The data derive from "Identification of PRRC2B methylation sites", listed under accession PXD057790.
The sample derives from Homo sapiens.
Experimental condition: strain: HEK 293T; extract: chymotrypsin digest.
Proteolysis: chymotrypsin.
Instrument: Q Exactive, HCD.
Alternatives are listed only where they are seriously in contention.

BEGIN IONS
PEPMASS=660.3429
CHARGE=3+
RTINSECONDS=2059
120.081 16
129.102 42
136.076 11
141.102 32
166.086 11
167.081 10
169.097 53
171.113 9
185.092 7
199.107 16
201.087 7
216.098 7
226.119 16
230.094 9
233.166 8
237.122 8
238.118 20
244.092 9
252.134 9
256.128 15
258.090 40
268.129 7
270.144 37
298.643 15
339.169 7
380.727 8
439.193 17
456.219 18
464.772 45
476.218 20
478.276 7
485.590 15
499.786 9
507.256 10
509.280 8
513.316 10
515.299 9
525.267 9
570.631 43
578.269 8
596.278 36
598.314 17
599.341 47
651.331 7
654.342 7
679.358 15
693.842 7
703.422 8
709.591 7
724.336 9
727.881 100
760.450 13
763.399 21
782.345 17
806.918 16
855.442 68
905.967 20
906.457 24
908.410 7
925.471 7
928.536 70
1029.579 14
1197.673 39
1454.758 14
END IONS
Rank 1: APTPSAPC[Carbamidomethyl]PATPAGPKGRVF - 0.99
Modified residues: carbamidomethylation on C8; Monoisotopic mass: 1978.0095 Da; Precursor mass error: -1.3 ppm; Share of listed intensity explained: 72%; Bonds covered: 13 of 19; Precursor neutral mass: 1978.007 Da; Stretches of unproven order: A1-P2, P9-A10, P12-A13, P15-K16, G17-V19
What each peak is: y1 166.086, y4 478.276, y6 703.422, y7 760.450, y7^2+ 380.727, y9 928.536, y9^2+ 464.772, y10 1029.579, y10^2+ 515.299, y12 1197.673, y12^2+ 599.341, y13^2+ 679.358, y14 1454.758, y14^2+ 727.881, y15^2+ 763.399, y16^2+ 806.918, y17^2+ 855.442, y17^3+ 570.631, y18^2+ 905.967, b2 169.097, b3 270.144, b6 525.267, b8 782.345, b3-H2O 252.134, b6-H2O 507.256, a2 141.102, precursor-H2O^3+ 654.342, internal PS-H2O 167.081, internal PT-CO 171.113, internal PS 185.092, internal PT 199.107, internal PAG 226.119, internal PC[Carbamidomethyl]-CO 230.094, internal PSA-H2O 238.118, internal PSA 256.128, internal PC[Carbamidomethyl] 258.090, immonium F 120.081